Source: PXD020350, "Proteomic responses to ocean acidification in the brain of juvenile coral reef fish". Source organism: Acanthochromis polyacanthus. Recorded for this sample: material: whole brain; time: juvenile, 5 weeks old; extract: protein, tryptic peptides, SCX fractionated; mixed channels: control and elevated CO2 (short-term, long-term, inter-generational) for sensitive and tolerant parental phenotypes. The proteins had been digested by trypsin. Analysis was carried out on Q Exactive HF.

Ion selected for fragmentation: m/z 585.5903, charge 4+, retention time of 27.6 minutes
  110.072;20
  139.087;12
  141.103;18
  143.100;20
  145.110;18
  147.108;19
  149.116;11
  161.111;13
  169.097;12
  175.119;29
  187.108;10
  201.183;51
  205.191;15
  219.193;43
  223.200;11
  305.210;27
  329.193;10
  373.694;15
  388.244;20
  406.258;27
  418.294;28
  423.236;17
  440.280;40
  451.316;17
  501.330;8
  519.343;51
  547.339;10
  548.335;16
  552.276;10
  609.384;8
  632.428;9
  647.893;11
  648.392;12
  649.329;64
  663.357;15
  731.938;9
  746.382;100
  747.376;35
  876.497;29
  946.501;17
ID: (+304.21)-TLIDK(+304.21)DVSIPPETFR (near certain)
Modifications: an iTRAQ 8-plex tag on the N-terminus and an iTRAQ 8-plex tag on K5; Calculated monoisotopic mass: 2338.3358 Da; Mass error: -1.6 ppm; Cleavages seen: 10 of 14; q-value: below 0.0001; Observed mass: 2338.332 Da
Assignments: internal VS-H2O at 169.10; y(1) at 175.12; internal VS at 187.11; whole tag at 305.21; y(6)++ at 373.69; b(1) at 406.26; y(3) at 423.24; b(2)-H2O at 501.33; b(2) at 519.34; internal DK(+304.21) at 548.34; y(4) at 552.28; b(3) at 632.43; b(6)++ at 647.89; b(6)++ isotope at 648.39; y(5) at 649.33; internal DK(+304.21)D at 663.36; b(8)-H2O++ at 731.94; y(6) at 746.38; y(8) at 946.50